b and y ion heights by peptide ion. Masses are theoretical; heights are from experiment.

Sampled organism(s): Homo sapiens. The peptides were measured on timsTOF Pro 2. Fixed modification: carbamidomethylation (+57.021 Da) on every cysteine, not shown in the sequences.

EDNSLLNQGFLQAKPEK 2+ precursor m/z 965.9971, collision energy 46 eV
BEGIN PEAKS
- 373.208 (999) y3+
- 446.152 (443) b4+
- 501.303 (529) y4+
- 559.236 (711) b5+
- 572.340 (320) y5+
- 672.320 (353) b6+
- 700.399 (614) y6+
- 960.551 (305) y8+
- 971.443 (342) b9+
- 1017.573 (401) y9+
- 1145.631 (411) y10+
- 1259.674 (588) y11+
- 1372.758 (320) y12+
- 1558.786 (513) b14+
END PEAKS

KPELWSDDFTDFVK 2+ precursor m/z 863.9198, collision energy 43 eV
BEGIN PEAKS
- 393.250 (796) y3+
- 468.282 (641) b4+
- 508.277 (666) y4+
- 609.324 (666) y5+
- 654.361 (455) b5+
- 856.420 (585) b7+
- 871.420 (763) y7+
- 971.447 (422) b8+
- 1073.479 (439) y9+
- 1118.515 (609) b9+
- 1259.558 (650) y10+
- 1334.590 (999) b11+
END PEAKS

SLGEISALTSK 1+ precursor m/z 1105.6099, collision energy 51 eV
BEGIN PEAKS
- 448.277 (944) y4+
- 519.314 (757) y5+
- 606.346 (578) y6+
- 771.425 (999) b8+
- 872.472 (624) b9+
END PEAKS

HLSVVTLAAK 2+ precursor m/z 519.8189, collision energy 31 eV
BEGIN PEAKS
- 218.150 (22) y2+
- 251.150 (262) b2+
- 289.187 (234) y3+
- 338.182 (386) b3+
- 402.271 (705) y4+
- 437.251 (82) b4+
- 503.319 (331) y5+
- 536.319 (596) b5+
- 602.387 (277) y6+
- 637.367 (130) b6+
- 701.456 (199) y7+
- 750.451 (682) b7+
- 788.488 (999) y8+
- 821.488 (453) b8+
- 892.525 (341) b9+
- 901.572 (423) y9+
END PEAKS

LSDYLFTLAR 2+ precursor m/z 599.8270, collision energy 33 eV
BEGIN PEAKS
- 316.150 (159) b3+
- 359.240 (185) y3+
- 460.288 (560) y4+
- 479.214 (75) b4+
- 607.356 (999) y5+
- 720.440 (682) y6+
- 739.366 (136) b6+
- 840.414 (147) b7+
- 883.504 (222) y7+
- 998.531 (368) y8+
- 1085.563 (165) y9+
END PEAKS

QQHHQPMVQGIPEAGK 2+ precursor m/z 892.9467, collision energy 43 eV
BEGIN PEAKS
- 404.214 (999) y4+
- 501.267 (858) y5+
- 531.242 (233) b4+
- 659.301 (716) b5+
- 898.499 (291) y9+
- 1114.521 (932) b9+
- 1126.593 (924) y11+
- 1284.627 (641) b11+
END PEAKS

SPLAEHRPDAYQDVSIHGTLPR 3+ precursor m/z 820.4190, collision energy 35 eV
BEGIN PEAKS
- 397.238 (674) y7++
- 440.754 (571) y8++
- 486.303 (399) y4+
- 498.256 (659) b5+
- 502.251 (999) b9++
- 543.325 (54) y5+
- 547.801 (832) y10++
- 611.831 (290) y11++
- 635.315 (236) b6+
- 680.384 (261) y6+
- 683.331 (448) b12++
- 740.844 (969) b13++
- 786.394 (650) y14++
- 790.379 (507) b14++
- 791.416 (704) b7+
- 793.468 (463) y7+
- 833.895 (812) b15++
- 880.500 (404) y8+
- 912.971 (969) y16++
- 958.966 (423) b17++
- 1081.541 (625) y19++
- 1094.595 (537) y10+
- 1237.596 (64) b11+
END PEAKS

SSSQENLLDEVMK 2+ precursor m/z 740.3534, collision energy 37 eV
BEGIN PEAKS
- 278.153 (738) y2+
- 377.222 (455) y3+
- 506.264 (500) y4+
- 519.205 (385) b5+
- 621.291 (813) y5+
- 734.375 (791) y6+
- 746.332 (402) b7+
- 847.459 (734) y7+
- 961.502 (473) y8+
- 974.443 (256) b9+
- 1090.545 (999) y9+
- 1218.604 (300) y10+
END PEAKS

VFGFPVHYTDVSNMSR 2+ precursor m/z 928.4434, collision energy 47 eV
BEGIN PEAKS
- 262.151 (881) y2+
- 304.166 (527) b3+
- 548.287 (999) b5+
- 693.335 (638) y6+
- 808.362 (624) y7+
- 909.409 (777) y8+
- 1163.552 (812) b10+
END PEAKS

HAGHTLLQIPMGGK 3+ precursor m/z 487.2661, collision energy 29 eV
BEGIN PEAKS
- 261.156 (338) y3+
- 309.161 (362) b6++
- 365.699 (272) y7++
- 365.703 (256) b7++
- 392.196 (258) y4+
- 403.184 (35) b4+
- 429.733 (304) b8++
- 486.275 (64) b9++
- 489.249 (999) y5+
- 504.231 (322) b5+
- 534.801 (261) b10++
- 602.333 (248) y6+
- 617.315 (266) b6+
- 730.392 (322) y7+
- 730.399 (197) b7+
- 843.476 (221) y8+
- 858.458 (176) b8+
- 971.542 (83) b9+
END PEAKS

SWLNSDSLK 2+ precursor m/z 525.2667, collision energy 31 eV
BEGIN PEAKS
- 274.119 (519) b2+
- 347.229 (666) y3+
- 549.288 (590) y5+
- 663.331 (999) y6+
- 776.415 (943) y7+
END PEAKS

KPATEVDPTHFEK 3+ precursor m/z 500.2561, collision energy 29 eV
BEGIN PEAKS
- 297.192 (251) b3+
- 331.169 (99) y5++
- 379.695 (596) y6++
- 398.240 (659) b4+
- 423.224 (757) y3+
- 437.209 (461) y7++
- 470.243 (170) b9++
- 527.282 (802) b5+
- 551.264 (470) y9++
- 560.283 (475) y4+
- 626.351 (448) b6+
- 637.307 (744) y11++
- 661.330 (399) y5+
- 676.828 (390) b12++
- 685.833 (999) y12++
- 741.378 (345) b7+
- 758.383 (336) y6+
- 873.410 (694) y7+
- 972.479 (461) y8+
- 1101.521 (497) y9+
END PEAKS